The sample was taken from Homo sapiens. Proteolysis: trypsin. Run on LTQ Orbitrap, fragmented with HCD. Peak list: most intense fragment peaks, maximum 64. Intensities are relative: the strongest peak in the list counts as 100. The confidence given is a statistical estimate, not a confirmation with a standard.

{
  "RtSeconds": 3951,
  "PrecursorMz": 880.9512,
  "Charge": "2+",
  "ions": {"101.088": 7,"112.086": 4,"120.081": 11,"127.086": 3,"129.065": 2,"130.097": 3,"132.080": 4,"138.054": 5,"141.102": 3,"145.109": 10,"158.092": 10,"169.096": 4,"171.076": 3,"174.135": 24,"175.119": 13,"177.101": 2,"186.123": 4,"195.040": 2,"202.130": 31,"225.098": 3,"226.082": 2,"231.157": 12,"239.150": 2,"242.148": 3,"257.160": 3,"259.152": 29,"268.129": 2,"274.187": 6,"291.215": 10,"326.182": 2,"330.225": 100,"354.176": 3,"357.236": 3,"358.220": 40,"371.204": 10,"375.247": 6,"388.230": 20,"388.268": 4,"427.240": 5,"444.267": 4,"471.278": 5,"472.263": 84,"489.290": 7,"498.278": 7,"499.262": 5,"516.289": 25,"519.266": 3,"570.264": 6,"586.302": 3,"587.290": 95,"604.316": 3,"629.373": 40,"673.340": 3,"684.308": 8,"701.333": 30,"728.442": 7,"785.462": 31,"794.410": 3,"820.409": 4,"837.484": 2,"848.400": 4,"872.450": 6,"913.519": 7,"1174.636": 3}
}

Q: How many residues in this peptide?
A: Number of residues: 15.

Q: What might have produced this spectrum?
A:
  (itraq4)-GGVNDNFQGVLQNVR (90%)

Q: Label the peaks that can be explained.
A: [(112.09, "immonium R-NH3"), (120.08, "immonium F"), (145.11, "intact tag"), (158.09, "y1-NH3"), (174.14, "a1"), (175.12, "y1"), (202.13, "b1"), (231.16, "a2"), (242.15, "int LQ"), (257.16, "y2-NH3"), (259.15, "b2"), (274.19, "y2"), (330.23, "a3"), (358.22, "b3"), (371.20, "y3-NH3"), (388.23, "y3"), (444.27, "a4"), (472.26, "b4"), (498.28, "y4-H2O"), (499.26, "y4-NH3"), (516.29, "y4"), (570.26, "b5-NH3"), (587.29, "b5"), (629.37, "y5"), (673.34, "a6"), (684.31, "b6-NH3"), (701.33, "b6"), (728.44, "y6"), (785.46, "y7"), (820.41, "a7"), (848.40, "b7"), (872.45, "precursor-NH3^2"), (913.52, "y8"), (1174.64, "y10")]

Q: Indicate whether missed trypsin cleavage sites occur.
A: Missed cleavages: none.

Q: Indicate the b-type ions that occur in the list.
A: b1, b2, b3, b4, b5, b6 and b7.